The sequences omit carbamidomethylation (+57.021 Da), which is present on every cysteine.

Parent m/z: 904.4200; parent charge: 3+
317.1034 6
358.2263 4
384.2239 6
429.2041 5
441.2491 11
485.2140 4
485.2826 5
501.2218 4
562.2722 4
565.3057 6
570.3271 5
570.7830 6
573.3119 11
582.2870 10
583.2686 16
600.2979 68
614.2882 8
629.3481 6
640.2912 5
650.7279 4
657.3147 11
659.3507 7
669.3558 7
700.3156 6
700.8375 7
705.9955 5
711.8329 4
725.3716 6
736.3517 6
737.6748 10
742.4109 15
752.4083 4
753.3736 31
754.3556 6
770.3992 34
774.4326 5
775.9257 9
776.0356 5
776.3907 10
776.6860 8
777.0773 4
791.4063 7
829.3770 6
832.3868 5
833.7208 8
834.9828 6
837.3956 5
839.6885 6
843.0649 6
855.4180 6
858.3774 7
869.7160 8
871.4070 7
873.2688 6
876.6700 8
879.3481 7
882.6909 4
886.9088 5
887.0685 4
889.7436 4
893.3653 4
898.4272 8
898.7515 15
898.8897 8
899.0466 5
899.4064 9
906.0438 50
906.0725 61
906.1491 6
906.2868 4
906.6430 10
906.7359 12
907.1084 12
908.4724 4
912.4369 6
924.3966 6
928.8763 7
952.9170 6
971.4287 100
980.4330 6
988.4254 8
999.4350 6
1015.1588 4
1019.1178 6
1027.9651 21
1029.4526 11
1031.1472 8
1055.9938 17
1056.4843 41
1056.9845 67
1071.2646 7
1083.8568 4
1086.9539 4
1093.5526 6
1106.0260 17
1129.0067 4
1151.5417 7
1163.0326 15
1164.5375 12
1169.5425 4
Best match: TDGLNVGLPEGQMGN(+0.98)SEVGHMNLGAGR (80%) or none of these (20%)
Measured neutral mass: 2710.238 Da
Interpreted peaks:
GLNV internal: 384.2239
b(5): 501.2218
y(11)-17^2+: 562.2722
y(11)^2+: 570.7830
b(6)-18: 582.2870
b(6)-17: 583.2686
b(6): 600.2979
y(12)^2+: 614.2882
b(7)-17: 640.2912
b(7): 657.3147
y(14)^2+: 700.3156
b(8)-18: 752.4083
b(8)-17: 753.3736
b(8): 770.3992
y(25)^3+: 832.3868
y(8): 855.4180
y(17)^2+: 858.3774
p-18^3+: 898.4272
p-17^3+: 898.7515
y(9): 912.4369
y(19)^2+: 971.4287
b(20)-18^2+: 988.4254
y(20)^2+: 1027.9651
y(21)^2+: 1056.4843
y(21)^2+ 13C: 1056.9845
y(22)^2+: 1106.0260
y(23)^2+: 1163.0326
b(12)-17: 1164.5375

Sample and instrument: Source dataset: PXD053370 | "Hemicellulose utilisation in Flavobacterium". Source species: Flavobacterium sp. F52. Sample conditions: strain: DSM2064 (UW101); material: whole cells; medium: minimal A medium with glucose. Digestion of the proteins employed trypsin. The measurements were made on Orbitrap Fusion.